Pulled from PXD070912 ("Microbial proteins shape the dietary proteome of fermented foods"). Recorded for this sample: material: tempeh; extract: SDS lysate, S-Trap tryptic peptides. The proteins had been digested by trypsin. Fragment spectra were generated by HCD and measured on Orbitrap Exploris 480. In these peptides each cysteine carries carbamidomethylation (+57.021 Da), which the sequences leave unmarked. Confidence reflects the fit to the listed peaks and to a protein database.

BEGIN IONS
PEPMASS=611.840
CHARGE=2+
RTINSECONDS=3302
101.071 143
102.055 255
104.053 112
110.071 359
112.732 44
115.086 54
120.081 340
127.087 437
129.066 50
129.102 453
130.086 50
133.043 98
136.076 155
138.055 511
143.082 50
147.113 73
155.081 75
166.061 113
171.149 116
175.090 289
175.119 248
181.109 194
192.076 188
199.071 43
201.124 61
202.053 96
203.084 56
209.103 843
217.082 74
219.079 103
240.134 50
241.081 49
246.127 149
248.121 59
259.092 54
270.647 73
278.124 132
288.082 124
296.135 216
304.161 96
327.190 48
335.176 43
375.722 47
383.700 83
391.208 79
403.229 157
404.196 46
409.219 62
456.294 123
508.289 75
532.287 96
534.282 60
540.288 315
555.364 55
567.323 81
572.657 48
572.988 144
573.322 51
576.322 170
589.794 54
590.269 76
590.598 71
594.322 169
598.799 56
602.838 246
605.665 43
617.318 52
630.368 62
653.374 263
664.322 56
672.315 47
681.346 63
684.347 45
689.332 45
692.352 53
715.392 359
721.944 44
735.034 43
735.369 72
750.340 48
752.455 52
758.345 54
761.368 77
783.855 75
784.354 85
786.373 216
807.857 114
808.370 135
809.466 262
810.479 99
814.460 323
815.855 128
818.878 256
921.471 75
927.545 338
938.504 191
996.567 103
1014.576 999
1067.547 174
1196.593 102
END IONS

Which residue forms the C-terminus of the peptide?
The residue is arginine (R).

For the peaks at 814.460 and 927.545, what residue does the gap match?
Spacing 113.085 -> leucine or isoleucine (L/I), residue mass 113.084.

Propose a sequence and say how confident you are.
{"AHSLVCVPLAR": "confident"}

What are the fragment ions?
110.071 -> Imm-H; 133.043 -> Imm-C(cam); 175.119 -> y1; 181.109 -> a2; 209.103 -> b2; 278.124 -> b3-H2O; 296.135 -> b3; 391.208 -> b4-H2O; 409.219 -> b4; 456.294 -> y4; 508.289 -> b5; 555.364 -> y5; 576.322 -> y10^2; 602.838 -> precursor-H2O^2; 715.392 -> y6; 814.460 -> y7; 927.545 -> y8; 996.567 -> y9-H2O; 1014.576 -> y9
Apparently also in the isolation window: AM[+15.9949]DGDMEEEGVLHVER (3+, m/z 611.60): 219.079 -> b2; 304.161 -> y2; 403.229 -> y3; 540.288 -> y4; 653.374 -> y5; 809.466 -> y7; 938.504 -> y8; 1067.547 -> y9; 1196.593 -> y10